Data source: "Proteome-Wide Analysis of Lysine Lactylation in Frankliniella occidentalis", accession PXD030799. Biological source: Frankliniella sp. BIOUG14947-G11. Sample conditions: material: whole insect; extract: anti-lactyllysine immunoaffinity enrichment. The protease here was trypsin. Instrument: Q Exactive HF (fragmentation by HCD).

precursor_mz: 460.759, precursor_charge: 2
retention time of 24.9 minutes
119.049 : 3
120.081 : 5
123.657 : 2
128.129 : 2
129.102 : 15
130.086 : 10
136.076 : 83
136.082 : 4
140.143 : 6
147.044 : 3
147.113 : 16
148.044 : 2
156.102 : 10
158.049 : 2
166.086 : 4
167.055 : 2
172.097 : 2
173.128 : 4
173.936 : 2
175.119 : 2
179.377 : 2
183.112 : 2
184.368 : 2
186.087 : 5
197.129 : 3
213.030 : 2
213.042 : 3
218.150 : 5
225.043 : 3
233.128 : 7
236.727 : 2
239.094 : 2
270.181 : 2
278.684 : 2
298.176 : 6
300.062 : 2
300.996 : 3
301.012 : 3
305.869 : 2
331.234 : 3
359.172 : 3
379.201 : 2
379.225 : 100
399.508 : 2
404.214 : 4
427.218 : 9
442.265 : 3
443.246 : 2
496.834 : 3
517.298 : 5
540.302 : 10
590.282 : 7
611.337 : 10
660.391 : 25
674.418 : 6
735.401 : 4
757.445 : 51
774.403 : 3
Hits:
  YPK[Lactyl]ELAK (fairly high)
Modifications: lactylation on K3
Chemical formula: C43H69N9O13
Theoretical neutral mass: 919.5015 Da
Bonds covered: 5 of 6
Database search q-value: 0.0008
Protein: Elongation factor 1-gamma (LOC113205514, A0A6J1S7G2)
Protein positions: 320-326
Measured neutral mass: 919.503 Da
Stretches of unproven order: K3-E4
Matched peaks: 147.113 [y1], 218.150 [y2], 331.234 [y3], 660.391 [y5], 757.445 [y6], 379.225 [y6^2+], 590.282 [b4], 774.403 [b6], 129.102 [y1-18], 130.086 [y1-17], 442.265 [y4-18], 443.246 [y4-17], 233.128 [a2], 270.181 [PK[Lactyl]-28 internal], 298.176 [PK[Lactyl] internal], 427.218 [PK[Lactyl]E internal], 540.302 [PK[Lactyl]EL internal], 611.337 [PK[Lactyl]ELA internal], 136.076 [Imm-Y]